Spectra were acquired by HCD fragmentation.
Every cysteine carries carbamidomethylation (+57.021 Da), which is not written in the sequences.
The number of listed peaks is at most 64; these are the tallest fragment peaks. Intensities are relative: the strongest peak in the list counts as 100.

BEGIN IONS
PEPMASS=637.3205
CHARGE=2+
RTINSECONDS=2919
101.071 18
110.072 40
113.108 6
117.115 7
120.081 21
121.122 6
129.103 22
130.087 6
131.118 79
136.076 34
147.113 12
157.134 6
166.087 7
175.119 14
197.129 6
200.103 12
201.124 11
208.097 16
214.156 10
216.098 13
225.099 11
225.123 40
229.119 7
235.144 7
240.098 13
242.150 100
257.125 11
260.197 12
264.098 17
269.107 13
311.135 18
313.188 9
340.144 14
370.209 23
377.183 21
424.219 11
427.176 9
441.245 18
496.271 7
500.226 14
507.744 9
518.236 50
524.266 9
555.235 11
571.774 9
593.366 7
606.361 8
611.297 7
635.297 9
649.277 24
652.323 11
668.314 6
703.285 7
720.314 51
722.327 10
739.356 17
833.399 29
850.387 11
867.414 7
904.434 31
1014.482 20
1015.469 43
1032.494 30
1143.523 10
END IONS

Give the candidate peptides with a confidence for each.
LQQAIAMHSQF
Match confidence: secure

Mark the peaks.
242.150 = b2+ | 720.314 = y6+ | 518.236 = y4+ | 1015.469 = y9-NH3+ | 225.123 = b2-NH3+ | 110.072 = imm. H | 904.434 = y8+ | 1032.494 = y9+ | 833.399 = y7+ | 649.277 = y5+ | 370.209 = b3+ | 120.081 = imm. F | 1014.482 = y9-H2O+ | 441.245 = b4+ | 101.071 = imm. Q | 340.144 = AMH internal | 500.226 = y4-H2O+ | 216.098 = SQ internal | 269.107 = MH internal | 200.103 = QA internal | 225.099 = HS internal | 424.219 = b4-NH3+ | 257.125 = QQ internal | 1143.523 = y10-NH3+ | 214.156 = a2+ | 313.188 = QAI internal | 507.744 = y9-H2O++ | 427.176 = AMHS internal | 571.774 = y10-H2O++ | 166.087 = y1+ | 703.285 = y6-NH3+